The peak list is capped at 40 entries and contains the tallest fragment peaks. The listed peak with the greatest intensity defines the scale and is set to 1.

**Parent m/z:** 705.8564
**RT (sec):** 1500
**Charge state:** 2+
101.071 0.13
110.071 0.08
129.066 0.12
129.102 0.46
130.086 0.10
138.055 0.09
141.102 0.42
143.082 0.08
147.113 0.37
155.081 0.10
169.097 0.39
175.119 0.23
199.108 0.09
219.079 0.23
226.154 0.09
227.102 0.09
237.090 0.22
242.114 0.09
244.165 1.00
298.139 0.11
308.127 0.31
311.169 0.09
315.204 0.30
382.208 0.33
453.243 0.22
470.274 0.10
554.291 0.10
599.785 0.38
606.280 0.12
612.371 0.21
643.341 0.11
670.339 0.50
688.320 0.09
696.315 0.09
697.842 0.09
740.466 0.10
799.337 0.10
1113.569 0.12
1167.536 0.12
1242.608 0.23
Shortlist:
* APEEEDKPTVAPK (99%)
Modifications: none
Monoisotopic mass: 1409.7038 Da
Precursor error: -4.0 ppm
Explained intensity: 59%
Cleavages seen: 8 of 12
Protein: 20 kDa chaperonin, chloroplastic (D9Q98_007486, A0A9D4TLB1)
Residues: 175-187
Precursor neutral mass: 1409.698 Da
Order not fixed by the main ion series: E4-D6, P8-V10
Identified fragments: 129.10 (y1-18), 130.09 (y1-17), 141.10 (a2), 147.11 (y1), 169.10 (b2), 199.11 (internal PT), 226.15 (y2-18), 227.10 (internal PE), 244.17 (y2), 298.14 (b3), 315.20 (y3), 612.37 (y6), 670.34 (y12^2+), 740.47 (y7), 799.34 (b7), 1113.57 (y10), 1167.54 (b11), 1242.61 (y11)

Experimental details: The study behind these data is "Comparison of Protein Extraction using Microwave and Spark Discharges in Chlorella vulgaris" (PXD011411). Sample origin: Chlorella vulgaris. Experimental condition: material: whole cells; treatment: spark discharge; extract: pellet; time: directly processed. The proteins underwent trypsin digestion. The peptide ions were fragmented by HCD; the mass spectrometer was Q Exactive.